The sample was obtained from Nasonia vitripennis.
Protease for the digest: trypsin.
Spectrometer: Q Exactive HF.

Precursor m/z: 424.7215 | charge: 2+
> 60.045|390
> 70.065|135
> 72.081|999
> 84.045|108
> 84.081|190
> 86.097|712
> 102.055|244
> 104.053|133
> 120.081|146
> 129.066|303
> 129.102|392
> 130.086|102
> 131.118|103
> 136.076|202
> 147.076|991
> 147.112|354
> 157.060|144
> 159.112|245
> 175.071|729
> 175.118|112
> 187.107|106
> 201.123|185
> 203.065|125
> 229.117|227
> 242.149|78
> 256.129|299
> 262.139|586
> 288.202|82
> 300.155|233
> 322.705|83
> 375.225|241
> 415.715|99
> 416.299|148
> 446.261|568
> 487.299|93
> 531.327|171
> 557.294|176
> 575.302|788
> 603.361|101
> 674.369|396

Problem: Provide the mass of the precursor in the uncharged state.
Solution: The calculation (m/z − 1.00728) × 2 returns 847.428 Da.

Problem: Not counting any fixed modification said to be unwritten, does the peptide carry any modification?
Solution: No, none.

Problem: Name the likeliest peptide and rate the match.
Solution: SSVEAIDK
Match confidence: near certain, 99%

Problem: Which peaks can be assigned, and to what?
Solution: y1 +K (147.112), y2 +D (262.139), y3 +I (375.225), y4 +A (446.261), y5 +E (575.302), y6 +V (674.369), b2 +SS (175.071), y1-H2O (129.102), y1-NH3 (130.086), y5-H2O (557.294), b2-H2O (157.060), b3-H2O (256.129), a1 (60.045), a2 (147.076), parent-H2O(2+) (415.715), int SV-CO (159.112), int SV (187.107), int VE-CO (201.123), int VE (229.117), int VEA (300.155), V immonium (72.081), E-H2O immonium (84.045), K-NH3 immonium (84.081), L/I immonium (86.097), E immonium (102.055)